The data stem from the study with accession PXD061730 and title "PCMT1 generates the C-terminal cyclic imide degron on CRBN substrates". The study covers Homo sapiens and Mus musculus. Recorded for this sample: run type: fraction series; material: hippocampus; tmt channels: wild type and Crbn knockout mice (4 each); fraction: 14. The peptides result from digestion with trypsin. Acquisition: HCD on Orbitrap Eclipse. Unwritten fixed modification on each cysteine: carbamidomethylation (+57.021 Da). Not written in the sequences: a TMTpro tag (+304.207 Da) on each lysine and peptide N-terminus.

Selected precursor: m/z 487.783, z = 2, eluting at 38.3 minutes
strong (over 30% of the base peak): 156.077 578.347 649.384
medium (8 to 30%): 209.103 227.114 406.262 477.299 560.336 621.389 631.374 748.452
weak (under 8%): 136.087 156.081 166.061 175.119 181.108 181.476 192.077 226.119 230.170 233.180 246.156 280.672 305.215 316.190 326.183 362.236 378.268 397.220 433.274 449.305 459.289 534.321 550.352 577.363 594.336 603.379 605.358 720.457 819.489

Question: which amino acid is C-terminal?
Histidine (H)

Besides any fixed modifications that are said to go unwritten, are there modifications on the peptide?
No, none.

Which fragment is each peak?
| m/z | ion |
|---|---|
| 156.077 | y1 |
| 649.384 | b4 |
| 578.347 | b3 |
| 227.114 | y2 |
| 560.336 | b3-H2O |
| 748.452 | b5 |
| 477.299 | b2 |
| 406.262 | b1 |
| 631.374 | b4-H2O |
| 209.103 | y2-H2O |
| 621.389 | a4 |
| 720.457 | a5 |
| 550.352 | a3 |
| 305.215 | tag ion |
| 819.489 | b6 |
| 378.268 | a1 |
| 326.183 | y3 |
| 449.305 | a2 |
| 397.220 | y4 |
| 459.289 | b2-H2O |

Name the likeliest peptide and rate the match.
#1 TATAVAH (99%)